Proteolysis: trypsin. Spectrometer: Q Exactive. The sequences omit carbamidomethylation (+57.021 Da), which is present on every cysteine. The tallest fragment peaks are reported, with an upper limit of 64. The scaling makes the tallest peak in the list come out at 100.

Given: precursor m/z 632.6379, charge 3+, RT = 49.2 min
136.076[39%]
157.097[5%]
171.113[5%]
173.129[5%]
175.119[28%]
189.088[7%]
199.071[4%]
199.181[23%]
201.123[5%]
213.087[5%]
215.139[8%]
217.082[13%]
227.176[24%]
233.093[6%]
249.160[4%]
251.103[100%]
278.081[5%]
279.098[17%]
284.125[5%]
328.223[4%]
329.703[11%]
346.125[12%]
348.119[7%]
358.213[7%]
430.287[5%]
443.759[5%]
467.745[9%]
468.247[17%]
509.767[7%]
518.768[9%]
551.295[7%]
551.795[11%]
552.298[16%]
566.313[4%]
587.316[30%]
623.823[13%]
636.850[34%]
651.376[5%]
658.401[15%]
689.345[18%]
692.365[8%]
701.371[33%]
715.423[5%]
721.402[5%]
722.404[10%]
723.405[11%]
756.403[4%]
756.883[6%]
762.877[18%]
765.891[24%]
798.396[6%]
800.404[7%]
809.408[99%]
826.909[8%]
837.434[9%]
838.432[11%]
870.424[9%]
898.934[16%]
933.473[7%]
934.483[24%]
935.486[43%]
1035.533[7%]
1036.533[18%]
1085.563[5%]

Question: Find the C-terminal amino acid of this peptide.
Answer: Arginine, i.e. R.

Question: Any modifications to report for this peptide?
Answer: Negative.

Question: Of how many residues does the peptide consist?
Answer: Peptide length = 16 residues.

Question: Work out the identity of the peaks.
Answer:
  251.103 a2
  809.408 y14^2
  136.076 imm Y
  636.850 y11^2
  701.371 y12^2
  587.316 y10^2
  175.119 y1
  765.891 y13^2
  279.098 b2
  658.401 y5
  217.082 int SE
  346.125 int SEE
  329.703 y5^2
  551.795 y9^2
  692.365 y12-H2O^2
  800.404 y14-H2O^2
  348.119 b3-H2O
  189.088 int SE-CO
  756.883 y13-H2O^2
  430.287 y3
  443.759 y7^2
  171.113 int VA
  1085.563 y9-NH3
  199.071 int SE-H2O
  756.403 y6-NH3

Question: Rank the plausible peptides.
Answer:
* DYSEEVASEIDVEVRR	99%

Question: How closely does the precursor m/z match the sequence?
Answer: By calculation the m/z is 632.6376, which means an error of +0.5 ppm.

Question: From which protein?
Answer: ATP-dependent zinc metalloprotease FtsH (ftsH, Q0RBH5), residues 540 to 555.